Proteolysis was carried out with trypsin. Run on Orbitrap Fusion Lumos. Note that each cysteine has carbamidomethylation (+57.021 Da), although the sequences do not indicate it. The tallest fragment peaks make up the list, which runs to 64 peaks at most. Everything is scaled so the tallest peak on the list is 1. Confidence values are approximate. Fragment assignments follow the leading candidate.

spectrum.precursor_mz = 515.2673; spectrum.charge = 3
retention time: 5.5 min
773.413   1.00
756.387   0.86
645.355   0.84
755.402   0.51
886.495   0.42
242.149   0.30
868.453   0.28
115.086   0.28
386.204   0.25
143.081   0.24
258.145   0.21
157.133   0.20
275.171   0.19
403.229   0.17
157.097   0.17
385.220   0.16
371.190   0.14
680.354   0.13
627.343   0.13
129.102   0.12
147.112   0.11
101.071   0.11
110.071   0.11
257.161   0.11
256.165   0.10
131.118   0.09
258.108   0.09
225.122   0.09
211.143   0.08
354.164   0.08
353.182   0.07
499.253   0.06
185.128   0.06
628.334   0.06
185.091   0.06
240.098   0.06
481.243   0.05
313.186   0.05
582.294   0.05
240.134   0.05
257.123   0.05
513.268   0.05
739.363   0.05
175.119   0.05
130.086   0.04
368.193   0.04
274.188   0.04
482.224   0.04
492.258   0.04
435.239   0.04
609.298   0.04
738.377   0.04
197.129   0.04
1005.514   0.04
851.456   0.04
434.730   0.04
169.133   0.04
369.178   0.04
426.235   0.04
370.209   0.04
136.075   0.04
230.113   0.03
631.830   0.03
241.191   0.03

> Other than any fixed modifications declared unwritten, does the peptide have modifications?
No.

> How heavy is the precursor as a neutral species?
1542.780 Da = 3 × (m/z − 1.00728).

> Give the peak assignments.
175.119: y1+ | 386.204: y6++ | 868.453: y7+ | 434.730: y7++ | 1005.514: y8+ | 582.294: y10++ | 631.830: y11++ | 680.354: y12++ | 185.091: b2+ | 499.253: b10-H2O++ | 157.097: a2+ | 101.071: immonium Q | 110.071: immonium H

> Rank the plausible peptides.
SPPVSAHPLEQPER
Estimated confidence: 99%
Competing matches: nothing close

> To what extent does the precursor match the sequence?
The m/z should be 515.2670 in theory, so the error is +0.7 ppm.

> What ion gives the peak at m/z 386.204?
The peak at m/z 386.204 is the ion y6++, which here means the last 6 residues (LEQPER), charge 2+.